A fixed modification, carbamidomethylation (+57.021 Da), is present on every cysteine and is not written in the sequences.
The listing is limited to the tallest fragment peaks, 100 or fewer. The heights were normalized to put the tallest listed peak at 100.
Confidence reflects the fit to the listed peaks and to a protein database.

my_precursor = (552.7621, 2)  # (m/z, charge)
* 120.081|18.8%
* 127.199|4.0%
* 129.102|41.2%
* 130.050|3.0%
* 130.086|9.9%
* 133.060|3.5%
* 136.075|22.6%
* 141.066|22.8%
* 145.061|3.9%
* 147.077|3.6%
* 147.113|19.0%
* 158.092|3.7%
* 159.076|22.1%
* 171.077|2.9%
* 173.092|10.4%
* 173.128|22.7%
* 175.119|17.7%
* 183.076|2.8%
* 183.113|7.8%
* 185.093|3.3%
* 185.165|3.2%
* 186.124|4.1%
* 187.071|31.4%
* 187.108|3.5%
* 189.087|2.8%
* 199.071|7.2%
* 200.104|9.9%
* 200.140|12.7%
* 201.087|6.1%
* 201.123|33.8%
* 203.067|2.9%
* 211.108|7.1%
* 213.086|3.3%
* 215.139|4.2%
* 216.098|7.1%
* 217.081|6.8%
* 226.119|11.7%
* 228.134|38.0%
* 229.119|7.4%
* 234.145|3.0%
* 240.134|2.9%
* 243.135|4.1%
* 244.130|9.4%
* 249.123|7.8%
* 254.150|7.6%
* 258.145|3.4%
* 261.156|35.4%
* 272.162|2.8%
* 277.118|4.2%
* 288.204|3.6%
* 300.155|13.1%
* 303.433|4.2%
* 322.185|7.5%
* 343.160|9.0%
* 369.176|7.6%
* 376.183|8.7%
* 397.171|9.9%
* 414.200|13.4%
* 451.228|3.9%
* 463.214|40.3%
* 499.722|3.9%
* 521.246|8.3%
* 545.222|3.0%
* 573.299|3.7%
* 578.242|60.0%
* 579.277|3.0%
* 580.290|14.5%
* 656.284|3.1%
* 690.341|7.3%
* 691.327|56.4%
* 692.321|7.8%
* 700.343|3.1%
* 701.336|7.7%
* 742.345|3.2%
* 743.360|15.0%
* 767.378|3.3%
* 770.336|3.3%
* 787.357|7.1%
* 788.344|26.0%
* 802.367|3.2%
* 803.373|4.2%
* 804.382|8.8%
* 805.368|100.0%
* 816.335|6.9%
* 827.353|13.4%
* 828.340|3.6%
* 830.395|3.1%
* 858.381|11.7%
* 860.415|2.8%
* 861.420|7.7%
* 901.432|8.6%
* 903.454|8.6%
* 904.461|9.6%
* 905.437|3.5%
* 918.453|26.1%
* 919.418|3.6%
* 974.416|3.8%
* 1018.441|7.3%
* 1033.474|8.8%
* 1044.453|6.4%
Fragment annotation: y7+ (805.368) | y5+ (578.242) | y6+ (691.327) | y1-H2O+ (129.102) | y4+ (463.214) | internal IN (228.134) | y2+ (261.156) | internal DI-CO (201.123) | b2+ (187.071) | y8+ (918.453) | y7-NH3+ (788.344) | a2+ (159.076) | y1+ (147.113) | b4+ (414.200) | b3+ (300.155) | internal IN-CO (200.140) | b4-NH3+ (397.171) | y1-NH3+ (130.086) | y2-NH3+ (244.130) | internal DIN (343.160) | y9+ (1033.474) | y3+ (376.183) | y8-NH3+ (901.432) | internal DI (229.119) | y7-H2O+ (787.357) | internal DS (203.067) | a3+ (272.162)
Candidates, best first:
  ADINLDSDNK - near certain, 99%
Calculated mass: 1103.5095 Da
Precursor error: +0.1 ppm
Intensity explained: 57%
Backbone bonds with an ion: 9 of 9
Source protein: Myelin expression factor 2 (Myef2, A0A2B4RFX9)
Residues the ladder does not order: none

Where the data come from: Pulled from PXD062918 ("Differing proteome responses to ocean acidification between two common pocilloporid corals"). The sample was sourced from Stylophora pistillata. Recorded for this sample: material: whole body tissue; treatment: seawater pCO2 ~480 ppm (control); time: 62 days; medium: seawater at 28 C; method: Q Exactive HF, label-free. Proteins were cut into peptides with trypsin. Acquired with HCD fragmentation.